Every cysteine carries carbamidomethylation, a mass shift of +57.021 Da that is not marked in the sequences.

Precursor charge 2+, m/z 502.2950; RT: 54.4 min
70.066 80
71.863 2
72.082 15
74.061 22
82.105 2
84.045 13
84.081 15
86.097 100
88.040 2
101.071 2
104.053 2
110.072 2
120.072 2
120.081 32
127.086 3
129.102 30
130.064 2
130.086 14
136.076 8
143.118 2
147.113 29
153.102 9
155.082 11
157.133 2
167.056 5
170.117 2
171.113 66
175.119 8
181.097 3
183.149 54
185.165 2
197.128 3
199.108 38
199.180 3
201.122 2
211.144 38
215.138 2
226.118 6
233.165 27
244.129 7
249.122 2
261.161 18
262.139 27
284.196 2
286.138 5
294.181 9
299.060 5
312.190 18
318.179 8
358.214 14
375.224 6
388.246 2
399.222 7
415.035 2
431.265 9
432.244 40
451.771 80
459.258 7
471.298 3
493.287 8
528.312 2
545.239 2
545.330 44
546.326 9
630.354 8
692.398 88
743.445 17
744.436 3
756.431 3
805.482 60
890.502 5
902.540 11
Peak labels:
  147.113 y1 +K
  262.139 y2 +D
  375.224 y3 +L
  432.244 y4 +G
  545.330 y5 +L
  692.398 y6 +F
  805.482 y7 +L
  902.540 y8 +P
  451.771 y8 2+
  199.108 b2 +TP
  312.190 b3 +L
  459.258 b4 +F
  129.102 y1-H2O
  130.086 y1-NH3
  244.129 y2-H2O
  181.097 b2-H2O
  294.181 b3-H2O
  74.061 a1
  171.113 a2
  284.196 a3
  431.265 a4
  493.287 parent-H2O 2+
  183.149 PL-CO internal
  211.144 PL internal
  233.165 LF-CO internal
  261.161 LF internal
  286.138 GLD internal
  318.179 FLG internal
  358.214 PLF internal
  399.222 LGLD internal
  471.298 PLFL internal
  70.066 imm P
  84.081 imm K-NH3
  86.097 imm L/I
  88.040 imm D
  120.081 imm F
Peptide matches:
- TPLFLGLDK - high, 99%
Elemental formula: C48H78N10O13
Calculated mass: 1002.5750 Da
Explained intensity: 86%
Measured neutral mass: 1002.575 Da

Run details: enzyme=trypsin. Data were collected on Q Exactive HF.